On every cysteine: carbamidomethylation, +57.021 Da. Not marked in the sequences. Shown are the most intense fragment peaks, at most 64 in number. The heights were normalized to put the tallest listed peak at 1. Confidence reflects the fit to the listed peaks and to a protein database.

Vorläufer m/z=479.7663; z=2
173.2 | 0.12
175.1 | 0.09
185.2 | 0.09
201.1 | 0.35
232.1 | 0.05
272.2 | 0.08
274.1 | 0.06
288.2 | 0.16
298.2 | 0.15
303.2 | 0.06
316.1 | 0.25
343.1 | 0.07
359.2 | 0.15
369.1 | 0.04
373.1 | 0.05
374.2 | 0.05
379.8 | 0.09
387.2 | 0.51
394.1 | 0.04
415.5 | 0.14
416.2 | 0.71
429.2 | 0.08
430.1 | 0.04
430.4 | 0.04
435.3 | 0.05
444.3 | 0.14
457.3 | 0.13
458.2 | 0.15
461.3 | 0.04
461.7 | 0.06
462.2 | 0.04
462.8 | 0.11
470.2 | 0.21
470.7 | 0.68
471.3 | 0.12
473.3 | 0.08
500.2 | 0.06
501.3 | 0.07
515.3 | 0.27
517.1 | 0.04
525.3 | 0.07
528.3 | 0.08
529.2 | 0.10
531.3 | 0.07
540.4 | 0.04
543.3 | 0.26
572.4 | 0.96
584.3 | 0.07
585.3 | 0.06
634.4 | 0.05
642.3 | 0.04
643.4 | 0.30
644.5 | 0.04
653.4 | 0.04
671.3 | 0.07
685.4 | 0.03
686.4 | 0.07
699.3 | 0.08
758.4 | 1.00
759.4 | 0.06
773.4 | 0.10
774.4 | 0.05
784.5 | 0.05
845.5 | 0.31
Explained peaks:
- 173.2: a2
- 175.1: y1
- 201.1: b2
- 288.2: y2
- 298.2: b3-H2O
- 316.1: b3
- 359.2: a4
- 369.1: b4-H2O
- 379.8: y7++
- 387.2: b4
- 416.2: y3
- 444.3: b5
- 470.7: p-H2O++
- 515.3: y4
- 525.3: b6-H2O
- 543.3: b6
- 572.4: y5
- 643.4: y6
- 644.5: y6 isotope
- 653.4: b7-H2O
- 671.3: b7
- 758.4: y7
- 759.4: y7 isotope
- 784.5: b8
- 845.5: y8
Sequence: LSDAGVQLR
Conf.: 99%
Mods: none
Chemical formula: C40H71N13O14
Monoisotopic mass: 957.5243 Da
Precursor mass error: -6.6 ppm
Explained intensity: 71%
Backbone bonds with an ion: 8 of 8
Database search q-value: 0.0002
Protein match: Uncharacterized protein (AB1Y20_005542, A0AB34J629)
Protein positions: 225-233
Precursor neutral mass: 957.518 Da

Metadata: Organism: Prymnesium parvum. Sample conditions: strain: 12B1; material: lyophilized cell pellet; extract: tryptic peptides (urea/SDS lysate). Digested with trypsin. Instrument used: Orbitrap Fusion. Fragmentation used: CID. Low-resolution MS/MS; allow 0.5 m/z on fragment masses.